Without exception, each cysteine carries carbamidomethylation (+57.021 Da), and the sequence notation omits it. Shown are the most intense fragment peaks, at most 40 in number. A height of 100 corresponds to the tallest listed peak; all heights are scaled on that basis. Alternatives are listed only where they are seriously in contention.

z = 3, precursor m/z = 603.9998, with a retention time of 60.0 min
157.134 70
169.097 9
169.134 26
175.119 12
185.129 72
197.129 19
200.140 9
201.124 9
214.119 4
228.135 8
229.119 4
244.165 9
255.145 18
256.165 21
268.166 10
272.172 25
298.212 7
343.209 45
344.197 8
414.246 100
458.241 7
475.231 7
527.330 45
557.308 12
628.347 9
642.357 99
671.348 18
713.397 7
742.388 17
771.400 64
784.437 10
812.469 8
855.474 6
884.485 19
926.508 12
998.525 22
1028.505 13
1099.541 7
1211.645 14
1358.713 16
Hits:
1) AIAPVFGGVNLEDIAAPR - 0.99
PTMs: none | Calculated mass: 1808.9785 Da | Mass error: -0.5 ppm | Matched intensity: 91% | Bond coverage: 14 of 17 | Stretches of unproven order: A1-I2, P4-V5
Labelled peaks: y4 at 414.246; y6 at 642.357; b2 at 185.129; a2 at 157.134; y7 at 771.400; y3 at 343.209; y5 at 527.330; PV-CO internal at 169.134; y2 at 272.172; y9 at 998.525; b3 at 256.165; PV internal at 197.129; y8 at 884.485; y2-NH3 at 255.145; y13-NH3++ at 671.348; y13 at 1358.713; y12 at 1211.645; y1 at 175.119; b10 at 926.508; PVFGGV internal at 557.308; APV internal at 268.166; NL-CO internal at 200.140; DI-CO internal at 201.124; AP internal at 169.097; PVF internal at 344.197; NL internal at 228.135; b9 at 812.469; b8 at 713.397; PVFGG internal at 458.241; DI internal at 229.119; VN internal at 214.119

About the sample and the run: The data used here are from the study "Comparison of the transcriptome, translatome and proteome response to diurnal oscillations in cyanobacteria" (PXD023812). Origin (species): Synechocystis sp. PCC 6803 substr. GT-I. Bead-beating lysis in 8 M urea/TEAB, DTT/CAA reduction-alkylation, Lys-C then trypsin digestion, C18 Sep-Pak cleanup; nanoLC on 50 cm C18 column, 90 min gradient, Q Exactive HF data-dependent Top 8 acquisition. Recorded for this sample: strain: PCC 6803 substrain GT-I; material: cells; medium: BG-11; setting: turbidostat photobioreactor, artificial day-night light regime, 7% CO2. The protein sample was treated with trypsin for digestion. Recorded with HCD fragmentation (instrument: Q Exactive HF).